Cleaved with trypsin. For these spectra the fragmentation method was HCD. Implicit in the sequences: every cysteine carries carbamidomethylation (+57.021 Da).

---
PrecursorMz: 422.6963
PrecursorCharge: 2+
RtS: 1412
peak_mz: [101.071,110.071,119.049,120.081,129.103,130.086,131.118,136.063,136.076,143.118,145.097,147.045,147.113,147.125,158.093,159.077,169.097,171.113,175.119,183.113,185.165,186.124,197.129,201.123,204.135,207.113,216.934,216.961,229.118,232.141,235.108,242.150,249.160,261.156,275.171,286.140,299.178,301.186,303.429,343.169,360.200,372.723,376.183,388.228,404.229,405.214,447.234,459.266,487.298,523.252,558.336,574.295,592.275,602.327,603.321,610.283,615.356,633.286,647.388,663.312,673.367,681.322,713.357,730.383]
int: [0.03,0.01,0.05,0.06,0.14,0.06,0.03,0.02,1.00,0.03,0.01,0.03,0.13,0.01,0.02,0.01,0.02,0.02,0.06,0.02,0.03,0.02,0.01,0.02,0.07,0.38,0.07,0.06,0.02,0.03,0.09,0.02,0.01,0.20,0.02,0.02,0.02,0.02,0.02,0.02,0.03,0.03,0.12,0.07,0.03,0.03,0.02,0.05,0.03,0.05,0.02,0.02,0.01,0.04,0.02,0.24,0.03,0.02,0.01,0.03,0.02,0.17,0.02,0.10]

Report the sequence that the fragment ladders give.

A precursor at m/z 422.6963 with charge 2+ means a neutral mass of 843.378 Da.

y ions: C-terminus first, starting mass water plus a proton (19.018):
y1 147.113: +128.095 = K
y2 204.135: +57.022 = G
y3 261.156: +57.021 = G
y4 376.183: +115.027 = D
y5 523.252: +147.069 = F
y6 610.283: +87.031 = S
y7 681.322: +71.039 = A
Remaining mass between the last y ion and MH+: 163.06 = Y

The spectrum matches YASFDGGK, whose calculated mass is 843.376 Da.

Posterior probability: 99%
What each peak is: 136.076: immonium Y | 207.113: a2 | 610.283: y6 | 261.156: y3 | 681.322: y7 | 129.103: y1-18 | 147.113: y1 | 376.183: y4 | 235.108: b2 | 204.135: y2 | 120.081: immonium F | 130.086: y1-17 | 523.252: y5 | 663.312: y7-18 | 186.124: y2-18 | 159.077: internal AS | 592.275: y6-18